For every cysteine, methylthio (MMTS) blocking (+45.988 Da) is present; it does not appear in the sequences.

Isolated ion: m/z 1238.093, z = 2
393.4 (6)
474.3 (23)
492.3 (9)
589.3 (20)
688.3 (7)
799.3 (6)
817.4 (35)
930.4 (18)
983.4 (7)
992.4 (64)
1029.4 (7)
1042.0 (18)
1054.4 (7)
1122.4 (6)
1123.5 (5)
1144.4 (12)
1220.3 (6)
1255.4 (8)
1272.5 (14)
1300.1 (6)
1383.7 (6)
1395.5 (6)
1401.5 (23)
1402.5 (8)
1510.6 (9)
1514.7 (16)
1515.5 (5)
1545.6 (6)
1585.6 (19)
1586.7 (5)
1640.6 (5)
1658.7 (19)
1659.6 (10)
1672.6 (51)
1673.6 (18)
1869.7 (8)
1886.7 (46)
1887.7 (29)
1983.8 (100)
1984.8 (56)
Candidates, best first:
* DNYVPDVSALEQDVIEVDPETK - 0.99
Chemical formula: C107H167N25O42 | Intensity explained: 92% | Bonds covered: 14 of 21 | Source protein: Small ribosomal subunit protein eS17 (BEMITA_LOCUS12639, A0A9P0F8M0) | Organism: Bemisia tabaci | Measured neutral mass: 2474.171 Da | Residues whose order the peaks leave open: D1-Y3, D6-V7, V17-D18, P19-K22
Labelled peaks:
474.3,y4
688.3,y6
817.4,y7
930.4,y8
1029.4,y9
1144.4,y10
1272.5,y11
1401.5,y12
1514.7,y13
1585.6,y14
1672.6,y15
1886.7,y17
1983.8,y18
992.4,y18++
1042.0,y19++
492.3,b4
1545.6,b14
1658.7,b15
799.3,y7-H2O
1255.4,y11-NH3
1383.7,y12-H2O
983.4,y18-H2O++
1640.6,b15-H2O
589.3,y5 or b5
1402.5,y12 isotope
1515.5,y13 isotope
1586.7,y14 isotope
1659.6,b15 isotope
1673.6,y15 isotope
1887.7,y17 isotope
1984.8,y18 isotope

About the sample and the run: Species: Bemisia tabaci. Protease for the digest: trypsin. Acquired on LTQ Orbitrap Velos. Fragments were measured at unit resolution, so match them within 0.5 m/z.